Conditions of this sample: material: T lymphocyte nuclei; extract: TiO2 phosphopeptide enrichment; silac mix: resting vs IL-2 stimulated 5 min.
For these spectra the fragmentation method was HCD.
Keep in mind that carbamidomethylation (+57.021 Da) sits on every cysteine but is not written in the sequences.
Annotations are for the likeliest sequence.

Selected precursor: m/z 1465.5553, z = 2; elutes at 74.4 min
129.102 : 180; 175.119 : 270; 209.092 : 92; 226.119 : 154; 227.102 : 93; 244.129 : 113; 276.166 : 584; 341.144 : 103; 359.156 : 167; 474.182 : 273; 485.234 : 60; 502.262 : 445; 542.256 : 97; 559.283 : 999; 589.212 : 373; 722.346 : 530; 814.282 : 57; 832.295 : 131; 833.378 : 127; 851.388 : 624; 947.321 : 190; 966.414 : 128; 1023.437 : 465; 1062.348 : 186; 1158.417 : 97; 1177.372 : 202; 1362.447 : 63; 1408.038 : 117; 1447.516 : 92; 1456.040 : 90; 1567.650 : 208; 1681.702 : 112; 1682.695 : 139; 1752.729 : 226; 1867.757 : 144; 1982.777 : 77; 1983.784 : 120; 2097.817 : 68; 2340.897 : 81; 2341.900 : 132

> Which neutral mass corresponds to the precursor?
(m/z − 1.00728) × 2 = 2929.096 Da.

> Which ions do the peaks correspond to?
- 175.119: y1
- 276.166: y2
- 502.262: y4
- 559.283: y5
- 722.346: y6
- 851.388: y7
- 966.414: y8
- 1023.437: y9
- 244.129: b2
- 359.156: b3
- 474.182: b4
- 832.295: b8
- 947.321: b9
- 1062.348: b10
- 485.234: y4-NH3
- 542.256: y5-NH3
- 833.378: y7-H2O
- 226.119: b2-H2O
- 227.102: b2-NH3
- 341.144: b3-H2O
- 814.282: b8-H2O

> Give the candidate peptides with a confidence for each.
KDDDGGEDDDANCNLICGDEYGPETR 0.90

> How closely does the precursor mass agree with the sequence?
Calc. m/z 1465.5698, error -9.9 ppm.

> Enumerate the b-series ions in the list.
b2, b3, b4, b8, b9 and b10.